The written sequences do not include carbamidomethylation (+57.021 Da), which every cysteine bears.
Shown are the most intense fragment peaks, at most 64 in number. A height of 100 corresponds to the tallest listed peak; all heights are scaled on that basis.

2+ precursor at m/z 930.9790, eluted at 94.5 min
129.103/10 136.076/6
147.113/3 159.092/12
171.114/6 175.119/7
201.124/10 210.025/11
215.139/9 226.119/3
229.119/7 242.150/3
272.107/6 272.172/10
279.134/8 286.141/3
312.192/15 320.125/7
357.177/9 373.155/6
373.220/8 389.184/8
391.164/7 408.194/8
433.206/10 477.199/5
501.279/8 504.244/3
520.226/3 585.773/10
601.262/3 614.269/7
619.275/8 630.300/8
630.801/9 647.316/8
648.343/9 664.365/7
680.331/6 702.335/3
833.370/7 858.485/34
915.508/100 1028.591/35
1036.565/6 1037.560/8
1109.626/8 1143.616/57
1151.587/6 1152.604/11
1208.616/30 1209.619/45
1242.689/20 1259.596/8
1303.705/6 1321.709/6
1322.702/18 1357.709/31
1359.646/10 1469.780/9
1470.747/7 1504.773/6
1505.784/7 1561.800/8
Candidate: ADLGFDVDIGPLFQTPR
Confidence: 99%
Elemental formula: C85H129N21O26
Taxon: Homo sapiens
Measured neutral mass: 1859.943 Da
Residues the ladder does not order: A1-L3, P11-L12
Labelled peaks:
129.103/10(?) 136.076/6(?)
147.113/3(?) 159.092/12(?)
171.114/6(int LG) 175.119/7(y(1))
201.124/10(int DL-28) 210.025/11(?)
215.139/9(?) 226.119/3(?)
229.119/7(int DL) 242.150/3(?)
272.107/6(?) 272.172/10(y(2))
279.134/8(?) 286.141/3(int DLG)
312.192/15(?) 320.125/7(int GFD)
357.177/9(b(4)) 373.155/6(?)
373.220/8(y(3)) 389.184/8(?)
391.164/7(?) 408.194/8(?)
433.206/10(int DLGF) 477.199/5(int FDVD)
501.279/8(y(4)) 504.244/3(b(5))
520.226/3(?) 585.773/10(?)
601.262/3(b(6)-18) 614.269/7(?)
619.275/8(b(6)) 630.300/8(?)
630.801/9(?) 647.316/8(?)
648.343/9(y(5)) 664.365/7(?)
680.331/6(?) 702.335/3(?)
833.370/7(b(8)) 858.485/34(y(7))
915.508/100(y(8)) 1028.591/35(y(9))
1036.565/6(?) 1037.560/8(?)
1109.626/8(?) 1143.616/57(y(10))
1151.587/6(?) 1152.604/11(?)
1208.616/30(?) 1209.619/45(?)
1242.689/20(y(11)) 1259.596/8(?)
1303.705/6(?) 1321.709/6(?)
1322.702/18(?) 1357.709/31(y(12))
1359.646/10(?) 1469.780/9(?)
1470.747/7(?) 1504.773/6(y(13))
1505.784/7(y(13) isotope) 1561.800/8(y(14))

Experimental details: Sample: Homo sapiens. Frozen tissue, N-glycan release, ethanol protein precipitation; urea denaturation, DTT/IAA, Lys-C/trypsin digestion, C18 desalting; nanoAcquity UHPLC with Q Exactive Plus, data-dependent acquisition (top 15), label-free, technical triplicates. Fragmentation type: HCD.